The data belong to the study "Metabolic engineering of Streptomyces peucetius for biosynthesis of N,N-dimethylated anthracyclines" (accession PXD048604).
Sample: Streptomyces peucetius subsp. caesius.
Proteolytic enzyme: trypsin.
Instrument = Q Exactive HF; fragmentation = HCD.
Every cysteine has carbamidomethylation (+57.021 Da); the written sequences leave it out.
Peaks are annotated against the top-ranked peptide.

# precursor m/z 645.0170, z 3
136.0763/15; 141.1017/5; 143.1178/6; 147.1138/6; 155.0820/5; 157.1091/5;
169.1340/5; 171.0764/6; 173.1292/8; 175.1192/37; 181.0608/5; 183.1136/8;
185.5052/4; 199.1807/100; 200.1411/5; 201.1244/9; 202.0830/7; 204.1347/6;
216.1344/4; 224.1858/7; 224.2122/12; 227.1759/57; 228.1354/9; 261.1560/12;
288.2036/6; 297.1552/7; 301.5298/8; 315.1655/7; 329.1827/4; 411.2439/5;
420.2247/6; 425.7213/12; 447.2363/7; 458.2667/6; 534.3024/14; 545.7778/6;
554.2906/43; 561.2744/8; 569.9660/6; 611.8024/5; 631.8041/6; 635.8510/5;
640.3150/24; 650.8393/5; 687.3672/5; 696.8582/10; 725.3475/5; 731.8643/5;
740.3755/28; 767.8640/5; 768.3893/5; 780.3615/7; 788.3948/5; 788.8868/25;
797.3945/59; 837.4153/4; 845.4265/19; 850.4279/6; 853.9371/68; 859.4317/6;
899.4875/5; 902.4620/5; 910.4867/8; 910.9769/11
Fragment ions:
* 175.1192 = y1 +R
* 534.3024 = y4 +PVY
* 425.7213 = y6^2 +CR
* 554.2906 = y8^2 +KE
* 611.8024 = y9^2 +D
* 640.3150 = y10^2 +G
* 696.8582 = y11^2 +L
* 740.3755 = y12^2 +S
* 797.3945 = y13^2 +N
* 853.9371 = y14^2 +L
* 910.4867 = y15^2 +L
* 227.1759 = b2 +IL
* 157.1091 = y1-H2O
* 420.2247 = y3-NH3
* 545.7778 = y8-NH3^2
* 631.8041 = y10-NH3^2
* 731.8643 = y12-NH3^2
* 788.3948 = y13-H2O^2
* 788.8868 = y13-NH3^2
* 845.4265 = y14-NH3^2
* 199.1807 = a2
* 173.1292 = internal SL-CO
* 183.1136 = internal SL-H2O
* 200.1411 = internal LN-CO
* 201.1244 = internal SL
* 202.0830 = internal NS
* 228.1354 = internal LN
* 297.1552 = internal LNS-H2O
* 315.1655 = internal LNS
* 136.0763 = Imm-Y
ID: ILLNSLGDKECRPVYR (confidence 0.99)
Modified residues: only the fixed ones | Monoisotopic mass: 1932.0251 Da | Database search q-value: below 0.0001